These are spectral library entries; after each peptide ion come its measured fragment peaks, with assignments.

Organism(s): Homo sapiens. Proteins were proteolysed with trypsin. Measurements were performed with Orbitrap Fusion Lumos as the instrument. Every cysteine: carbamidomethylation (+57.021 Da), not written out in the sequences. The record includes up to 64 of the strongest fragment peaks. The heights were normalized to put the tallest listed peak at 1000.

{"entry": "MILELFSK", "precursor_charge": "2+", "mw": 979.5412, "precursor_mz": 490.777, "masses": [102.05, 104.05, 110.07, 113.28, 114.85, 120.08, 136.14, 147.11, 172.11, 175.12, 178.19, 180.91, 201.12, 205.48, 217.14, 231.10, 233.16, 234.14, 243.13, 244.17, 245.10, 245.13, 356.22, 378.17, 381.21, 460.20, 494.30, 605.33, 623.34, 626.18, 736.42, 849.51], "heights": [19, 145, 26, 29, 27, 123, 31, 53, 327, 88, 285, 34, 67, 32, 1000, 134, 48, 158, 81, 84, 37, 196, 126, 55, 188, 47, 182, 51, 202, 45, 664, 152], "ion": ["immonium E", "immonium M", "", "", "", "immonium F", "", "y1", "", "", "", "", "", "", "a2", "", "", "y2", "int(LE)", "", "", "b2", "int(ILE)", "", "y3", "", "y4", "y5-18", "y5", "", "y6", "y7"]}
Estimated probability: 99%

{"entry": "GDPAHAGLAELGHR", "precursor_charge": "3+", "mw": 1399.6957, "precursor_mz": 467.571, "masses": [127.05, 129.10, 130.06, 130.09, 143.12, 145.06, 147.11, 159.09, 171.11, 173.05, 175.12, 183.15, 185.16, 209.10, 212.10, 226.08, 241.64, 246.18, 260.16, 297.16, 306.16, 308.13, 312.18, 331.20, 337.16, 346.18, 357.21, 367.14, 369.20, 374.19, 375.22, 377.19, 395.13, 410.22, 411.21, 434.21, 482.28, 486.26, 496.25, 504.27, 520.24, 530.79, 533.26, 547.30, 549.24, 566.30, 606.26, 611.29, 612.33, 614.83, 618.34, 632.30, 633.32, 682.36, 690.35, 719.35, 724.36, 747.38, 764.36, 790.38, 835.40, 852.47, 919.43, 923.51], "heights": [452, 200, 152, 172, 117, 142, 359, 332, 99, 169, 315, 133, 140, 187, 116, 164, 176, 244, 103, 142, 162, 105, 108, 119, 130, 88, 209, 85, 1000, 86, 177, 92, 190, 204, 277, 138, 699, 170, 240, 295, 90, 318, 89, 203, 86, 87, 110, 407, 146, 276, 170, 244, 161, 317, 371, 176, 246, 253, 213, 181, 126, 327, 180, 327], "ion": ["", "", "", "", "", "a2", "", "", "", "b2", "y1", "", "", "", "", "", "y4(2+)", "", "", "y5-18(2+)", "int(PAH)", "", "y2", "", "int(AHAG)", "", "", "", "y3", "", "", "int(PAHA)", "", "y12(3+)", "", "int(PAHAG)", "y4", "", "", "", "", "y10(2+)", "", "int(PAHAGL)", "b6", "y11(2+)", "b7", "", "", "y12(2+)", "", "", "", "y6", "", "b8", "", "", "", "b9", "", "y8", "b10", "y9"]}
Estimated probability: 99%

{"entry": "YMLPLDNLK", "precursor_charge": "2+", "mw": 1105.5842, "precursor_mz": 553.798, "masses": [104.05, 110.07, 120.08, 129.10, 136.08, 147.11, 159.09, 170.06, 175.12, 178.20, 183.15, 199.18, 201.12, 211.14, 212.10, 217.14, 219.11, 221.09, 227.17, 229.12, 242.15, 249.16, 267.12, 267.15, 272.17, 277.15, 278.15, 289.15, 290.13, 295.11, 298.15, 327.13, 334.18, 342.20, 350.20, 371.21, 374.24, 375.23, 440.21, 455.18, 489.27, 525.30, 536.27, 567.81, 586.34, 602.35, 616.33, 659.37, 661.37, 666.38, 682.37, 699.40, 741.42, 752.43, 756.45, 772.45, 812.49, 820.47, 824.41, 865.51, 884.52, 942.54, 943.54, 1010.47], "heights": [53, 43, 101, 137, 454, 89, 102, 50, 79, 128, 78, 73, 55, 47, 53, 43, 439, 116, 57, 67, 79, 59, 886, 46, 120, 150, 237, 42, 42, 504, 58, 82, 118, 70, 203, 45, 123, 43, 107, 59, 187, 57, 60, 49, 62, 117, 86, 242, 54, 40, 57, 1000, 267, 50, 98, 139, 398, 82, 42, 70, 52, 52, 80, 87], "ion": ["immonium M", "", "", "y1-18", "immonium Y", "y1", "", "", "", "", "int(LP-28)", "", "int(LD-28)", "int(LP)", "", "", "", "", "", "int(LD)", "", "", "a2", "", "", "", "", "", "", "b2", "", "", "", "", "y6(2+)", "", "y3", "", "int(PLDN)", "", "y4", "", "", "", "", "y5", "", "", "", "", "y6-17", "y6", "", "", "", "", "y7", "", "", "", "", "", "", ""]}
Estimated probability: 99%